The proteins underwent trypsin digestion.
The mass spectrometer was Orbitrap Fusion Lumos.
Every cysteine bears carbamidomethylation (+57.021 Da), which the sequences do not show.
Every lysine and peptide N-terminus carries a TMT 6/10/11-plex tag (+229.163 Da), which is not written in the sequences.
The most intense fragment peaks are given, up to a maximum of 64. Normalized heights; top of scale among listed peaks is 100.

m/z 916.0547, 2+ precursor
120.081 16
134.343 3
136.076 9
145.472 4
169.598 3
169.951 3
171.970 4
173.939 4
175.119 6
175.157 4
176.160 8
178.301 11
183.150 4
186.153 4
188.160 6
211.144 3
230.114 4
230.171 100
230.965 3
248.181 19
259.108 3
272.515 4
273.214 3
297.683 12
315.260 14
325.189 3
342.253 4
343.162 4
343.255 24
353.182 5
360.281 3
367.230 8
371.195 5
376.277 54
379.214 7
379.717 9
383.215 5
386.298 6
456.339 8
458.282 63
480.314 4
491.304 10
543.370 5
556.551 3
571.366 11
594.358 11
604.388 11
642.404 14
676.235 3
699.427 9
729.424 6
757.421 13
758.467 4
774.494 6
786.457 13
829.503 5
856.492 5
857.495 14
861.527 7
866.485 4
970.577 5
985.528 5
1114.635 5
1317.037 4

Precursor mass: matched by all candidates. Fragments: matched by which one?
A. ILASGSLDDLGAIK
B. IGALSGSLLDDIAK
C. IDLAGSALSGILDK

C.

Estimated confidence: 0.99
Interpreted peaks: 230.17: whole tag | 315.26: a1 | 343.26: b1 | 376.28: y1 | 458.28: b2 | 491.30: y2 | 543.37: a3 | 571.37: b3 | 604.39: y3 | 642.40: b4 | 699.43: b5 | 758.47: a6 | 774.49: y5 | 786.46: b6 | 829.50: a7 | 857.50: b7 | 861.53: y6 | 970.58: b8 | 1114.64: b10
Likely also present: HLNYVEFTQFLQELQLEHAR [z=3] - 175.12: y1 | 383.22: y3 | 480.31: b2 | 594.36: b3 | 757.42: b4 | 856.49: b5 | 866.49: y7 | 985.53: b6